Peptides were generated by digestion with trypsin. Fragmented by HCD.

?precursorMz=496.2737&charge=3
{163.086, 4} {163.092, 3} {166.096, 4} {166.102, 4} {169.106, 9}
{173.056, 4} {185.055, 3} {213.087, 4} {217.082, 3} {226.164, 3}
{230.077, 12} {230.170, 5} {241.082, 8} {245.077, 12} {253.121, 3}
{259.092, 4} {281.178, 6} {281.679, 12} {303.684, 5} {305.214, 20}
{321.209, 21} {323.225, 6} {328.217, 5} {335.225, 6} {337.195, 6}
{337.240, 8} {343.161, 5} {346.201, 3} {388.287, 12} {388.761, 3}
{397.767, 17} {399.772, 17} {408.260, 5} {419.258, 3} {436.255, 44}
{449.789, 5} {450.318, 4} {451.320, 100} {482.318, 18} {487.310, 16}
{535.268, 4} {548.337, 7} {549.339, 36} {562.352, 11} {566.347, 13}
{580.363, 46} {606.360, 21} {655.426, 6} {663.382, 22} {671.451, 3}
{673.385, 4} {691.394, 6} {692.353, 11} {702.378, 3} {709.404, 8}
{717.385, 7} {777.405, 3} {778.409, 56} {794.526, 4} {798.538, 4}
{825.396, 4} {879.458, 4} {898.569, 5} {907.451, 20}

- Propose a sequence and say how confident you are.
  (tmtpro)-MLGGDEEK(tmtpro) [0.99]

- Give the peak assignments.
  internal-GD = 173.056, internal-DE-CO = 217.082, y1²⁺ = 226.164, internal-GGD = 230.077, internal-EE-H2O = 241.082, internal-DE = 245.077, internal-EE = 259.092, y2-H2O²⁺ = 281.679, tag ion = 305.214, internal-LGGD = 343.161, y3-H2O²⁺ = 346.201, a1 = 408.260, b1 = 436.255, y1 = 451.320, b2 = 549.339, y2-H2O = 562.352, y2 = 580.363, b3 = 606.360, b4 = 663.382, y3-H2O = 691.394, y3 = 709.404, b5 = 778.409, a6 = 879.458, b6 = 907.451